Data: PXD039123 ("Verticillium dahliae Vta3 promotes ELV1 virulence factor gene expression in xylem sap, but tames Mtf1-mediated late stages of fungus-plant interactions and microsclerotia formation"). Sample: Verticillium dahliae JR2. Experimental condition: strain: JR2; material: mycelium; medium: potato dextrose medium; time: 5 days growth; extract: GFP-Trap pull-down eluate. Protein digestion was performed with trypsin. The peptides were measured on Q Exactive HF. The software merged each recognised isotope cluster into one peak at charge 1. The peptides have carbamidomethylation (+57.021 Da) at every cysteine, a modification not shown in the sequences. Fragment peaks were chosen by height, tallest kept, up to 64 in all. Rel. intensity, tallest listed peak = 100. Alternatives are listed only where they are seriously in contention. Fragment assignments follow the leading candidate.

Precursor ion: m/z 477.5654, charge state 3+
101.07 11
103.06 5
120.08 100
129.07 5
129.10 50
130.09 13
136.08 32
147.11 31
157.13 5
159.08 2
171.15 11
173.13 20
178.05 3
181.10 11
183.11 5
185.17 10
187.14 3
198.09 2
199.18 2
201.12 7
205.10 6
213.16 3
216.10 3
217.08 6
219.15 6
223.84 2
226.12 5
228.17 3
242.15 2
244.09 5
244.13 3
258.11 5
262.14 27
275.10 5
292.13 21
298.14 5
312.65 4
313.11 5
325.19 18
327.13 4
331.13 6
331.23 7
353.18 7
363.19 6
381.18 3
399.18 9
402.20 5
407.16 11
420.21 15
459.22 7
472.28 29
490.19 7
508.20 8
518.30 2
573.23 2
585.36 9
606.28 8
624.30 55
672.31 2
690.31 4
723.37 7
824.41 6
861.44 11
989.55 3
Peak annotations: 147.11 y1, 262.14 y2, 363.19 y3, 420.21 y4, 624.30 y6, 312.65 y6^2, 723.37 y7, 824.41 y8, 292.13 b2, 407.16 b3, 508.20 b4, 129.10 y1-18, 130.09 y1-17, 244.13 y2-18, 402.20 y4-18, 459.22 y5-18, 606.28 y6-18, 353.18 y7-18^2, 275.10 b2-17, 490.19 b4-18, 690.31 b6-18, 159.08 internal GT, 173.13 internal TV-28, 183.11 internal TV-18, 198.09 internal GGT-18, 201.12 internal TV, 205.10 internal FG, 216.10 internal GGT, 217.08 internal DT, 244.09 internal QD, 331.13 internal GGTD, 101.07 imm Q, 120.08 imm F, 136.08 imm Y
Peptide: YQDTVTVFGGTDK
Estimated probability: 99%
Modifications: none
Elemental formula: C63H95N15O23
Mass error: +1.3 ppm
Matched intensity: 73%
From protein: Pyruvate decarboxylase (BJF96_g10023, A0A2J8D0J1)
Observed mass: 1429.674 Da